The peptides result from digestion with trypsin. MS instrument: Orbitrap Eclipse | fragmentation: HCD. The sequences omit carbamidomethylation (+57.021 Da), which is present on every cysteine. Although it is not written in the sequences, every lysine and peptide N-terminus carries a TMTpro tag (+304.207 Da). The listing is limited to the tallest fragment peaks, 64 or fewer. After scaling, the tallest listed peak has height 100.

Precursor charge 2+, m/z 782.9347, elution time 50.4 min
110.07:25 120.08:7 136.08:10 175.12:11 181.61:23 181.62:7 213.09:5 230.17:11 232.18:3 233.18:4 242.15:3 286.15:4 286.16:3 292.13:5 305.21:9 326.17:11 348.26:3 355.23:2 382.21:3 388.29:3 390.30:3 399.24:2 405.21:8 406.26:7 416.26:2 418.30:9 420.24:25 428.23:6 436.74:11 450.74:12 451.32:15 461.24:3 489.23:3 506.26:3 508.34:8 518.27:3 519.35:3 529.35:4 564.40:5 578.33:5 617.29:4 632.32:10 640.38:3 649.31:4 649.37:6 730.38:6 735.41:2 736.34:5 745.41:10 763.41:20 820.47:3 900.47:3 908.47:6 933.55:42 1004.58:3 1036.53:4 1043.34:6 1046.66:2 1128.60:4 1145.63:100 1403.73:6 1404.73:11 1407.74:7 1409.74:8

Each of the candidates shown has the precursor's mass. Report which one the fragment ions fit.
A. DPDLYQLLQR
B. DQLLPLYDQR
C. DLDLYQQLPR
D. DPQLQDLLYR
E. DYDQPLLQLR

A fits best.

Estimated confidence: high, 99%
Interpreted peaks:
175.12: y1
416.26: y3
529.35: y4
820.47: y6
933.55: y7
1145.63: y9
420.24: b1
632.32: b3
745.41: b4
908.47: b5
1036.53: b6
286.15: y2-NH3
399.24: y3-NH3
640.38: y5-NH3
1128.60: y9-NH3
213.09: int. PD
242.15: int. QL
292.13: int. YQ
326.17: int. PDL
355.23: int. QLL
405.21: int. LYQ
489.23: int. PDLY
617.29: int. PDLYQ
730.38: int. PDLYQL
136.08: Y immonium
305.21: intact tag